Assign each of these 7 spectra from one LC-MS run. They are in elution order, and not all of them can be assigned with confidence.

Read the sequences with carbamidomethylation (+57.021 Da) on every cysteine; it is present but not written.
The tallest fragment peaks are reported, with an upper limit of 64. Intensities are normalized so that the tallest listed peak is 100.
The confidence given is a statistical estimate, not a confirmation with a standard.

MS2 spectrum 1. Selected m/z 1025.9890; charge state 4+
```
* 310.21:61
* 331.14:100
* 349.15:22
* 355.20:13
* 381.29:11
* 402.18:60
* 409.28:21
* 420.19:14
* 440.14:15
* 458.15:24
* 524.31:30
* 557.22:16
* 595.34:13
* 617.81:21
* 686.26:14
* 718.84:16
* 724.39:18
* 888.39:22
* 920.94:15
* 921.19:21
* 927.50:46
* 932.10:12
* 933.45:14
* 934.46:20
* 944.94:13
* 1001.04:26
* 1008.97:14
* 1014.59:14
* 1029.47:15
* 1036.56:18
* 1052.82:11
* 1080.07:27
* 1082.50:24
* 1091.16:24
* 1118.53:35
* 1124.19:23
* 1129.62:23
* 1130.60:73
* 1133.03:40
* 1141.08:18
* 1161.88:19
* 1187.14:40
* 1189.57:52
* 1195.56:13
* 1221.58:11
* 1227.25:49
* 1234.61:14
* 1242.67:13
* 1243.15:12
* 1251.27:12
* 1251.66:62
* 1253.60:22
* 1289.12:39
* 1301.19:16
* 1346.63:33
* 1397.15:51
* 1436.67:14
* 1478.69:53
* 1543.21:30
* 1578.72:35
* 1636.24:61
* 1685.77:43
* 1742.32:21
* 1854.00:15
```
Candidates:
1) NFSAPVIVDAEYTDAQLTFQLSHDSDAFNRWEAGQR via the M+2 peak - 99%
Organism: Cupriavidus necator; Observed mass: 4099.927 Da (M+2 peak)
Peak assignments:
m/z 1234.61: y10
m/z 617.81: y10(2+)
m/z 1436.67: y12
m/z 718.84: y12(2+)
m/z 944.94: y16(2+)
m/z 1008.97: y17(2+)
m/z 1082.50: y18(2+)
m/z 1133.03: y19(2+)
m/z 1189.57: y20(2+)
m/z 1253.60: y21(2+)
m/z 1289.12: y22(2+)
m/z 1346.63: y23(2+)
m/z 1397.15: y24(2+)
m/z 1478.69: y25(2+)
m/z 1543.21: y26(2+)
m/z 1578.72: y27(2+)
m/z 1052.82: y27(3+)
m/z 1636.24: y28(2+)
m/z 1091.16: y28(3+)
m/z 1685.77: y29(2+)
m/z 1124.19: y29(3+)
m/z 1742.32: y30(2+)
m/z 1161.88: y30(3+)
m/z 1227.25: y32(3+)
m/z 349.15: b3
m/z 420.19: b4
m/z 1118.53: b30(3+)
m/z 331.14: b3-18
m/z 402.18: b4-18
m/z 310.21: internal PVI
m/z 355.20: internal SAPV
m/z 409.28: internal PVIV
m/z 524.31: internal PVIVD
m/z 595.34: internal PVIVDA

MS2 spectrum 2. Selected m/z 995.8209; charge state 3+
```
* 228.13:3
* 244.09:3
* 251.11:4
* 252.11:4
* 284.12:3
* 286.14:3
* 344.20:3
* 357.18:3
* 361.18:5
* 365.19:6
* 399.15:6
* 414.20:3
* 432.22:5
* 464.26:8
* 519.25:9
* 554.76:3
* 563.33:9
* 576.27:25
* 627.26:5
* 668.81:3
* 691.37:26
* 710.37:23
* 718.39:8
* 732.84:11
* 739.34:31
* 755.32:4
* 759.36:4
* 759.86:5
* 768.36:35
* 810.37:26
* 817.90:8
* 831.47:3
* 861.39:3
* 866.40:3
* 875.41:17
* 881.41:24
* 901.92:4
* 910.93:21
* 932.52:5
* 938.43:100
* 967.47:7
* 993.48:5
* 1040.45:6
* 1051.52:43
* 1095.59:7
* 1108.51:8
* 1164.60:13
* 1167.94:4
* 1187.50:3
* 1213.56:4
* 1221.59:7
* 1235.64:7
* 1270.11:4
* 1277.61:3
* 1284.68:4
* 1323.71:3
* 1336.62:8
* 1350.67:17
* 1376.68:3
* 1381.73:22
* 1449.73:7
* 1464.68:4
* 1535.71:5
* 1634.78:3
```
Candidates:
1) NHLVVM[+15.9949]PDADLDQAVDALIGAAYGSAGER via the M+1 peak - 99%
Observed mass: 2984.441 Da (M+1 peak)
Peak assignments:
m/z 361.18: y3
m/z 432.22: y4
m/z 519.25: y5
m/z 576.27: y6
m/z 739.34: y7
m/z 810.37: y8
m/z 881.41: y9
m/z 938.43: y10
m/z 1051.52: y11
m/z 1164.60: y12
m/z 1235.64: y13
m/z 1350.67: y14
m/z 1449.73: y15
m/z 252.11: b2
m/z 365.19: b3
m/z 464.26: b4
m/z 563.33: b5
m/z 710.37: b6
m/z 993.48: b9
m/z 1108.51: b10
m/z 554.76: b10(2+)
m/z 1221.59: b11
m/z 1336.62: b12
m/z 668.81: b12(2+)
m/z 1464.68: b13
m/z 732.84: b13(2+)
m/z 1535.71: b14
m/z 768.36: b14(2+)
m/z 1634.78: b15
m/z 817.90: b15(2+)
m/z 875.41: b16(2+)
m/z 910.93: b17(2+)
m/z 967.47: b18(2+)
m/z 759.36: b14-18(2+)
m/z 759.86: b14-17(2+)
m/z 866.40: b16-18(2+)
m/z 901.92: b17-18(2+)
m/z 244.09: internal DQ
m/z 284.12: internal PDA
m/z 286.14: internal AVD
m/z 357.18: internal LDQ
m/z 399.15: internal PDAD
m/z 414.20: internal DQAV
m/z 627.26: internal PDADLD

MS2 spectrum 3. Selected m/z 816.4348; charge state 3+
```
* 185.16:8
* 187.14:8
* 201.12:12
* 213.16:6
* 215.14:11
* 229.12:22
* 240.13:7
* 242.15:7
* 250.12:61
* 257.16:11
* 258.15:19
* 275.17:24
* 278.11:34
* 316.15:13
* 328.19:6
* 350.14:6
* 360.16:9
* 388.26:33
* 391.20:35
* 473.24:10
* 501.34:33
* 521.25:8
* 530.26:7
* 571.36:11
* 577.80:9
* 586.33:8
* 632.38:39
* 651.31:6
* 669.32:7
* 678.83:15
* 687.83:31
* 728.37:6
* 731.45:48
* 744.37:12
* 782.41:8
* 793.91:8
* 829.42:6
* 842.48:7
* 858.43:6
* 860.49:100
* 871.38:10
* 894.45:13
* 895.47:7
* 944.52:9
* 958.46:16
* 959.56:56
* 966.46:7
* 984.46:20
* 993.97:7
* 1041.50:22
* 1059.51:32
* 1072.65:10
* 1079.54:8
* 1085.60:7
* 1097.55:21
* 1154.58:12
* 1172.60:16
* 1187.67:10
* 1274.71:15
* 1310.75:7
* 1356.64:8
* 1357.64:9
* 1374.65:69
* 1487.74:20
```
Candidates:
1) NYIISHTETLSDLVEVMLLQK via the M+1 peak - 99%
Organism: Cupriavidus necator; Observed mass: 2446.283 Da (M+1 peak)
Peak assignments:
m/z 275.17: y2
m/z 388.26: y3
m/z 501.34: y4
m/z 632.38: y5
m/z 731.45: y6
m/z 860.49: y7
m/z 959.56: y8
m/z 1072.65: y9
m/z 1187.67: y10
m/z 1274.71: y11
m/z 278.11: b2
m/z 391.20: b3
m/z 728.37: b6
m/z 829.42: b7
m/z 958.46: b8
m/z 1059.51: b9
m/z 530.26: b9(2+)
m/z 1172.60: b10
m/z 1374.65: b12
m/z 687.83: b12(2+)
m/z 1487.74: b13
m/z 744.37: b13(2+)
m/z 793.91: b14(2+)
m/z 858.43: b15(2+)
m/z 257.16: y2-18
m/z 258.15: y2-17
m/z 842.48: y7-18
m/z 1041.50: b9-18
m/z 521.25: b9-18(2+)
m/z 1154.58: b10-18
m/z 577.80: b10-18(2+)
m/z 1356.64: b12-18
m/z 678.83: b12-18(2+)
m/z 250.12: a2
m/z 185.16: internal LV-28
m/z 187.14: internal TL-28
m/z 201.12: internal IS
m/z 213.16: internal LV
m/z 215.14: internal TL
m/z 229.12: internal DL
m/z 242.15: internal LQ
m/z 316.15: internal LSD
m/z 328.19: internal DLV
m/z 360.16: internal EVM
m/z 473.24: internal EVML
m/z 1357.64: b12-18+i

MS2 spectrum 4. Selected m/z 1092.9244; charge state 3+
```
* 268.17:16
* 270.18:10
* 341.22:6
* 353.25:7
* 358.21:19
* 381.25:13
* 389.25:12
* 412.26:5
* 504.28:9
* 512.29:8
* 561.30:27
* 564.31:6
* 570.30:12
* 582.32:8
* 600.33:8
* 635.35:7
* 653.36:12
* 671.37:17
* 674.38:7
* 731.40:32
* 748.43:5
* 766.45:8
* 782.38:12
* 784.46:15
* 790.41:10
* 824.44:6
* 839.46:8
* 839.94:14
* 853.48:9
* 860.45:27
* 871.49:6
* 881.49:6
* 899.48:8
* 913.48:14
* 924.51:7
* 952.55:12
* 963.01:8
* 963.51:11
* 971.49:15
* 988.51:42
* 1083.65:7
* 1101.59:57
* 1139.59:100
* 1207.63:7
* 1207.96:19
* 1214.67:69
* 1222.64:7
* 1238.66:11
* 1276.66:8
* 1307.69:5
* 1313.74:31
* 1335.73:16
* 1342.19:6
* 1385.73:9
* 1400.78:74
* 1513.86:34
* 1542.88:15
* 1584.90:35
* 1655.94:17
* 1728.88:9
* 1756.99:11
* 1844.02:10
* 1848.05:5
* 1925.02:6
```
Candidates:
1) IVPGLLMGALQFGHLPM[+15.9949]VFVPAGPMASGLPNK via the M+1 peak - 90%
Organism: Cupriavidus necator; Observed mass: 3275.751 Da (M+1 peak)
Peak assignments:
m/z 358.21: y3
m/z 971.49: y10
m/z 1139.59: y12
m/z 570.30: y12(2+)
m/z 1238.66: y13
m/z 1385.73: y14
m/z 1728.88: y17
m/z 1276.66: y25(2+)
m/z 1342.19: y26(2+)
m/z 561.30: y12-18(2+)
m/z 268.17: internal PGL
m/z 381.25: internal PGLL
m/z 512.29: internal PGLLM

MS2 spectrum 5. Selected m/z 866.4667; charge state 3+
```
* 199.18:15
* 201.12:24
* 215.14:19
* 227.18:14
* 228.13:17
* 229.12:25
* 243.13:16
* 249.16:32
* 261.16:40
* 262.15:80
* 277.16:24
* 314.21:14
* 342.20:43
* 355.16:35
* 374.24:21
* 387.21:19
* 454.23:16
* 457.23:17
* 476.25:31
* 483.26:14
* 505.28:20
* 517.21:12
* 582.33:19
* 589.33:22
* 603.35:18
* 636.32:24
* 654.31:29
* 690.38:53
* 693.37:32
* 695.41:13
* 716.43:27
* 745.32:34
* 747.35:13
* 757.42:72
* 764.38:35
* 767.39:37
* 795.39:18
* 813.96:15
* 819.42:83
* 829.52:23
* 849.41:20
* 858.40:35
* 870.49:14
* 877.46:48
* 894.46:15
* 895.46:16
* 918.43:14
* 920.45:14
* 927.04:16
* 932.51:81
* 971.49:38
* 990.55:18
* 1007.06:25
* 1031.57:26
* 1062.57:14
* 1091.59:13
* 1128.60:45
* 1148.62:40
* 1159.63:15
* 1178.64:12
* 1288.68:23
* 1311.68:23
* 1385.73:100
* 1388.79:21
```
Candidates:
1) [+27.9949]-SLLDQCLLLKPEQVIETIVDSR - 80%
2) S[+27.9949]LLDQCLLLKPEQVIETIVDSR - 5%
Organism: Cupriavidus necator; Observed mass: 2596.378 Da
Peak assignments (top candidate):
m/z 262.15: y2
m/z 476.25: y4
m/z 589.33: y5
m/z 690.38: y6
m/z 819.42: y7
m/z 932.51: y8
m/z 1031.57: y9
m/z 1159.63: y10
m/z 1288.68: y11
m/z 1385.73: y12
m/z 693.37: y12(2+)
m/z 757.42: y13(2+)
m/z 813.96: y14(2+)
m/z 870.49: y15(2+)
m/z 927.04: y16(2+)
m/z 1007.06: y17(2+)
m/z 1128.60: y19(2+)
m/z 229.12: b2
m/z 342.20: b3
m/z 457.23: b4
m/z 745.32: b6
m/z 858.40: b7
m/z 971.49: b8
m/z 636.32: y11-17(2+)
m/z 1062.57: y18-17(2+)
m/z 201.12: a2
m/z 314.21: a3
m/z 199.18: internal LL-28
m/z 215.14: internal TI
m/z 227.18: internal LL
m/z 228.13: internal QV
m/z 243.13: internal IE
m/z 355.16: internal PEQ
m/z 387.21: internal CLL
m/z 454.23: internal PEQV
m/z 483.26: internal KPEQ
m/z 517.21: internal LDQC

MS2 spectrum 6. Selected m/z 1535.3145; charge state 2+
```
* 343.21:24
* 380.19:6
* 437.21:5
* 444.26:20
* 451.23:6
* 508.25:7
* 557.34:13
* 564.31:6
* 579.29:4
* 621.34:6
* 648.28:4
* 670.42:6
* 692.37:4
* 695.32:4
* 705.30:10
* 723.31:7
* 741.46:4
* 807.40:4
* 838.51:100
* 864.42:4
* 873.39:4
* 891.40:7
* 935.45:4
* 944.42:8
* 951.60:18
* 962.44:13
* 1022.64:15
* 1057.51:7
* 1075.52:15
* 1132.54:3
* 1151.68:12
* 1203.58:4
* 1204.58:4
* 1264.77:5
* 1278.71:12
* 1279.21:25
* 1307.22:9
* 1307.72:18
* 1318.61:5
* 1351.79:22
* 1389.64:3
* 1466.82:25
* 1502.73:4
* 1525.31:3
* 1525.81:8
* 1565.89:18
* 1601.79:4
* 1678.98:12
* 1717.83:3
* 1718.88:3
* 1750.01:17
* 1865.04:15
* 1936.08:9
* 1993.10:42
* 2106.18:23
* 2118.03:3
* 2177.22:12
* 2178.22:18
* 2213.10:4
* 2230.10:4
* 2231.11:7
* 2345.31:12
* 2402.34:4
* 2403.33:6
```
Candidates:
1) YGYAGPGGPAALGADALVDSLEALPALLTPAR via the M+2 peak - 98%
Organism: Cupriavidus necator; Observed mass: 3068.614 Da (M+2 peak)
Peak assignments:
m/z 343.21: y3
m/z 444.26: y4
m/z 557.34: y5
m/z 670.42: y6
m/z 741.46: y7
m/z 838.51: y8
m/z 951.60: y9
m/z 1022.64: y10
m/z 1151.68: y11
m/z 1264.77: y12
m/z 1351.79: y13
m/z 1466.82: y14
m/z 1565.89: y15
m/z 1678.98: y16
m/z 1750.01: y17
m/z 1865.04: y18
m/z 1936.08: y19
m/z 1993.10: y20
m/z 2106.18: y21
m/z 2177.22: y22
m/z 2345.31: y24
m/z 2402.34: y25
m/z 1278.71: y27(2+)
m/z 1307.22: y28(2+)
m/z 723.31: b8
m/z 891.40: b10
m/z 962.44: b11
m/z 1075.52: b12
m/z 1132.54: b13
m/z 1203.58: b14
m/z 1318.61: b15
m/z 1389.64: b16
m/z 1502.73: b17
m/z 1601.79: b18
m/z 2230.10: b24
m/z 648.28: b7-18
m/z 705.30: b8-18
m/z 873.39: b10-18
m/z 944.42: b11-18
m/z 1057.51: b12-18
m/z 695.32: a8
m/z 1525.31: prec-18(2+)
m/z 1525.81: prec-17(2+)
m/z 380.19: internal PGGPA
m/z 451.23: internal PGGPAA
m/z 1204.58: b14+i
m/z 1279.21: y27(2+)+i
m/z 1307.72: y28(2+)+i
m/z 2178.22: y22+i
m/z 2231.11: b24+i
m/z 2403.33: y25+i

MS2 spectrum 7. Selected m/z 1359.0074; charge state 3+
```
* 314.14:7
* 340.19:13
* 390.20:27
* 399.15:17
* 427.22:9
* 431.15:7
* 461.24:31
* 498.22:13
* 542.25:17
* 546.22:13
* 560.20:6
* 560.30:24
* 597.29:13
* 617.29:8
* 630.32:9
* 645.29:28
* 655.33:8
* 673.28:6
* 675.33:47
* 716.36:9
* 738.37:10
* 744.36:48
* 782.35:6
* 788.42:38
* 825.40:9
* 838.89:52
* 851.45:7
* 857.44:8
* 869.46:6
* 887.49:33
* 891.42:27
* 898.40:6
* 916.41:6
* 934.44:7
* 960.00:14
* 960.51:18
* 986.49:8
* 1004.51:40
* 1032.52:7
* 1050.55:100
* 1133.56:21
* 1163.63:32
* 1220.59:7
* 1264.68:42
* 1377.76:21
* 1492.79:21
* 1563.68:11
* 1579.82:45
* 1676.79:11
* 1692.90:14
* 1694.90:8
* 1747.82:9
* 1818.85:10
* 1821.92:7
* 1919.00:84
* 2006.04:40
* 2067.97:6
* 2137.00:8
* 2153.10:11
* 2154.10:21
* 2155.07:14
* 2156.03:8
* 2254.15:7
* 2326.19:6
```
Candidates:
1) FPDADVVFIESGGDNLAATFSPELSDLTIYVIDVAGGEK via the M+3 peak - 99%
Organism: Cupriavidus necator; Observed mass: 4074.000 Da (M+3 peak)
Peak assignments:
m/z 390.20: y4
m/z 461.24: y5
m/z 560.30: y6
m/z 675.33: y7
m/z 788.42: y8
m/z 887.49: y9
m/z 1050.55: y10
m/z 1163.63: y11
m/z 1264.68: y12
m/z 1377.76: y13
m/z 1492.79: y14
m/z 1579.82: y15
m/z 1692.90: y16
m/z 1919.00: y18
m/z 960.00: y18(2+)
m/z 2006.04: y19
m/z 2153.10: y20
m/z 2254.15: y21
m/z 546.22: b5
m/z 645.29: b6
m/z 744.36: b7
m/z 891.42: b8
m/z 1004.51: b9
m/z 1133.56: b10
m/z 1220.59: b11
m/z 1676.79: b16
m/z 1747.82: b17
m/z 1818.85: b18
m/z 869.46: y9-18
m/z 617.29: a6
m/z 716.36: a7
m/z 314.14: internal SPE
m/z 340.19: internal PEL
m/z 399.15: internal PDAD
m/z 427.22: internal SPEL
m/z 498.22: internal PDADV
m/z 542.25: internal PELSD
m/z 597.29: internal PDADVV
m/z 655.33: internal PELSDL
m/z 2154.10: y20+i

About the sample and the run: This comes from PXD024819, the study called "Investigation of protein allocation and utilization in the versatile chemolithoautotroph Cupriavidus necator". Sample origin: Cupriavidus necator H16. Bead-beating lysis in urea/TEAB, DTT reduction, chloroacetamide alkylation, Lys-C and trypsin digestion, SPE cleanup; nanoLC C18 (50 cm) 90 min gradient on Q Exactive HF, data-dependent top-8 acquisition, label-free. Sample details: strain: H16 (DSM 428); genome: GCA_000009285.2; material: whole cells; setting: chemostat steady state; medium: minimal medium, ammonium limitation (fructose carbon source); dilution rate: 0.25 per hour. Digestion: trypsin. The measurements used Q Exactive HF as the mass spectrometer and HCD for fragmentation.